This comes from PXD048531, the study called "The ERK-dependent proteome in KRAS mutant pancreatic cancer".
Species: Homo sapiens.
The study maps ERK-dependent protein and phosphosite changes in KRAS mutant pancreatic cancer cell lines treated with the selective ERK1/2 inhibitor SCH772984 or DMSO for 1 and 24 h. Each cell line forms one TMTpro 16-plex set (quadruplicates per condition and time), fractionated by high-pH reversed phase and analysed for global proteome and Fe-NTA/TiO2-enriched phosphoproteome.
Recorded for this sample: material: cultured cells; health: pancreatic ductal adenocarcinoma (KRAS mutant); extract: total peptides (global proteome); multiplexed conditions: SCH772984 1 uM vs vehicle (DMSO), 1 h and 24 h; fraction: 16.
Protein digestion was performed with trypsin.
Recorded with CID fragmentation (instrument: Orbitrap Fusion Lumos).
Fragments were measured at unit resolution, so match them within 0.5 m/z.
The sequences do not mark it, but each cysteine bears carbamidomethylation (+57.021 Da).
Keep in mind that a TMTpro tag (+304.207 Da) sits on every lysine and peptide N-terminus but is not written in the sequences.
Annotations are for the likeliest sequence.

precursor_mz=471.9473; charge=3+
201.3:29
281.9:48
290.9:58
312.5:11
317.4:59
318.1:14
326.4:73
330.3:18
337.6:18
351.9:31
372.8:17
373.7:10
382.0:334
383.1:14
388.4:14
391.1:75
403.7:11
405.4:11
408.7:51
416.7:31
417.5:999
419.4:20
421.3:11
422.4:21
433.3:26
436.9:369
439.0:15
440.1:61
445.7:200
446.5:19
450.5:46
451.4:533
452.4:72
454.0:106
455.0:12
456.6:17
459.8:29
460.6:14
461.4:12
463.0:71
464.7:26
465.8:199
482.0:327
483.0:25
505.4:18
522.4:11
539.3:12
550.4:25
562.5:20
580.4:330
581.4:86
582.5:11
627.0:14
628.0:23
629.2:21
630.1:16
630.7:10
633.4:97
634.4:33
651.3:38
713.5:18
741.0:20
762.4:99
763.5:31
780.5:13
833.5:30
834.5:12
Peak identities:
y1	451.4
y2	580.4
y3	651.3
b4(2+)	382.0
b5(2+)	417.5
b6(2+)	482.0
y2-18	562.5
y3-18	633.4
parent-18(3+)	465.8
y1 iso1	452.4
y2 iso1	581.4
Top candidate: MVLDAEK - 65%; SLQEAEK selected as M+1 - 10%
More than one peptide fits the precursor and some of the fragments.